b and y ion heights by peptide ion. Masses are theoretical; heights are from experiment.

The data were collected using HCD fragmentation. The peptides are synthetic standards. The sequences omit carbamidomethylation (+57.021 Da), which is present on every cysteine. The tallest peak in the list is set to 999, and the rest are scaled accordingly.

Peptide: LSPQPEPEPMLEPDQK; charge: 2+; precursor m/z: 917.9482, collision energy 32
147.1128[40] y1
201.1234[20] b2
275.1714[130] y2
298.1761[20] b3
426.2347[70] b4
479.2391[80] y8^2
487.2511[480] y4
592.2868[180] y10^2
616.2937[100] y5
652.3301[20] b6
705.3345[200] y12^2
729.3777[80] y6
817.8901[110] y14^2
860.4182[30] y7
957.4710[490] y8
1086.5135[30] y9
1183.5664[689] y10
1312.6089[50] y11
1409.6617[999] y12

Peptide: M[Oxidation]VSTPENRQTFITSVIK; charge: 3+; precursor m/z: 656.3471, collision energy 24
147.1128[50] y1
247.1111[250] b2
260.1969[25] y2
334.1431[50] b3
653.8775[50] y11^2
766.9252[400] y13^2
817.4490[200] y14^2
860.9650[999] y15^2
910.4993[75] y16^2

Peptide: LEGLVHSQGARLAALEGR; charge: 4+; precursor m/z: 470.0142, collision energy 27
175.1190[20] y1
232.1404[50] y2
243.1339[130] b2
300.1554[30] b3
455.9164[140] y13^3
488.9392[100] y14^3
507.2962[20] y10^2
526.6339[20] y15^3
545.3042[20] y5
545.6411[999] y16^3
571.3254[40] y11^2
588.6552[539] y17^3
614.8415[190] y12^2
616.3413[20] y6
631.3542[30] b12^2
649.3668[10] b6
683.3709[210] y13^2
702.3913[30] b14^2
732.9052[50] y14^2

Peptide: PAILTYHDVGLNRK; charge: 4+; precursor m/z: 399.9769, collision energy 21
169.0972[182] b2
282.1812[91] b3
313.5104[272] y8^3
343.7190[182] y6^2
401.2325[272] y7^2
417.2568[182] y3
439.2421[182] y11^3
456.2347[182] b8^2
469.7620[545] y8^2
476.9368[272] y12^3
500.6158[182] y13^3
534.2797[182] b10^2
551.2936[272] y9^2
587.3624[91] y5
601.8174[636] y10^2
658.3595[999] y11^2
659.3763[182] b6

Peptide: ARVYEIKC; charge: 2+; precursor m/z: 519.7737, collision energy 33
179.0485[579] y1
228.1455[40] b2
307.1435[240] y2
327.2139[20] b3
406.2046[10] y6^2
420.2275[60] y3
490.2773[80] b4
619.3198[999] b5
712.3334[10] y5
732.4039[569] b6
860.4988[480] b7

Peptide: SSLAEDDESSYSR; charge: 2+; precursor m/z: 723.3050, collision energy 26
175.0713[80] b2
175.1190[40] y1
262.1510[90] y2
288.1554[340] b3
359.1925[250] b4
425.2143[70] y3
488.2351[90] b5
512.2463[130] y4
544.2123[40] y9^2
579.7309[80] y10^2
599.2784[230] y5
603.2620[40] b6
636.2729[290] y11^2
679.7889[30] y12^2
718.2890[30] b7
728.3210[170] y6
843.3479[260] y7
847.3316[30] b8
934.3636[20] b9
958.3748[799] y8
1087.4175[999] y9
1158.4546[959] y10
1271.5386[90] y11

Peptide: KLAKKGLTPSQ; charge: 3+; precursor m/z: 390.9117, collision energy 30
147.0764[999] y1
234.1084[180] y2
242.1863[97] b2
313.2234[111] b3
331.1612[97] y3
370.2631[42] b7^2
420.7869[597] b8^2
441.3184[83] b4
469.3133[153] b9^2
512.8293[416] b10^2
569.4133[14] b5
739.5189[42] b7
840.5665[180] b8

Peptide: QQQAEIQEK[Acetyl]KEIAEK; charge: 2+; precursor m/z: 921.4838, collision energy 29
147.1128[400] y1
257.1244[689] b2
276.1554[480] y2
347.1925[969] y3
385.1830[220] b3
456.2201[90] b4
460.2766[500] y4
585.2627[240] b5
589.3192[470] y5
629.3561[270] y10^2
693.8774[60] y11^2
698.3468[80] b6
717.4141[509] y6
729.3959[260] y12^2
793.4252[470] y13^2
848.4310[190] b14^2
857.4545[260] y14^2
887.5197[559] y7
1016.5623[719] y8
1144.6208[999] y9
1257.7048[879] y10
1382.6910[70] b11
1386.7474[559] y11
1457.7845[639] y12
1495.7751[150] b12
1585.8431[320] y13

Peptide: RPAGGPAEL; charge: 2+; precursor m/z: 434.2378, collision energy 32
132.1019[480] y1
220.1242[30] b5^2
254.1611[30] b2
261.1445[20] y2
268.6506[230] b6^2
304.1692[90] b7^2
325.1983[30] b3
368.6905[50] b8^2
382.2197[30] b4
439.2412[999] b5
536.2939[40] b6
607.3311[989] b7
736.3737[739] b8

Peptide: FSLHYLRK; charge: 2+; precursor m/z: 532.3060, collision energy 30
147.1128[40] y1
235.1077[250] b2
303.2139[90] y2
358.7137[999] y5^2
415.2558[490] y6^2
416.2980[220] y3
458.7718[639] y7^2
485.2507[170] b4
579.3613[919] y4
648.3140[70] b5
716.4202[829] y5
761.3981[20] b6
829.5043[240] y6
916.5363[140] y7

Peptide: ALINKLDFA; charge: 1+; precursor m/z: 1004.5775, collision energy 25
185.1284[60] b2
298.2125[80] b3
412.2554[170] b4
540.3504[310] b5
593.3293[260] y5
653.4344[929] b6
707.3723[390] y6
768.4614[859] b7
820.4564[130] y7
915.5298[999] b8
933.5404[30] y8

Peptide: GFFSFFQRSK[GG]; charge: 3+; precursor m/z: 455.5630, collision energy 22
205.0972[280] b2
261.1557[40] y1
316.6774[10] y4^2
348.1878[70] y2
352.1656[80] b3
390.2116[180] y5^2
439.1976[30] b4
463.7458[320] y6^2
504.2889[100] y3
507.2618[450] y7^2
580.7960[999] y8^2
632.3475[230] y4
779.4158[320] y5
926.4843[110] y6
1013.5163[40] y7

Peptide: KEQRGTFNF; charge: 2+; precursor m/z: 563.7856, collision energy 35
166.0863[912] y1
258.1448[140] b2
280.1292[491] y2
300.1666[18] b5^2
350.6905[158] b6^2
386.2034[53] b3
424.2247[544] b7^2
481.2462[999] b8^2
542.3045[158] b4
599.3260[70] b5
700.3737[210] b6
741.3679[123] y6
847.4421[421] b7
869.4265[526] y7
961.4850[298] b8
998.4690[806] y8

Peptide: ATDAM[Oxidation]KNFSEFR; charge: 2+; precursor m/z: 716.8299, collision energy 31
173.0921[70] b2
175.1190[120] y1
288.1190[240] b3
322.1874[400] y2
359.1561[190] b4
451.2299[60] y3
464.2378[80] y7^2
506.1915[50] b5
537.7555[90] y8^2
538.2620[220] y4
573.2740[160] y9^2
630.7875[150] y10^2
681.3113[100] y11^2
685.3304[999] y5
748.3294[20] b7
799.3734[729] y6
927.4683[470] y7
1074.5037[80] y8
1111.4724[20] b10
1145.5408[50] y9
1260.5677[50] y10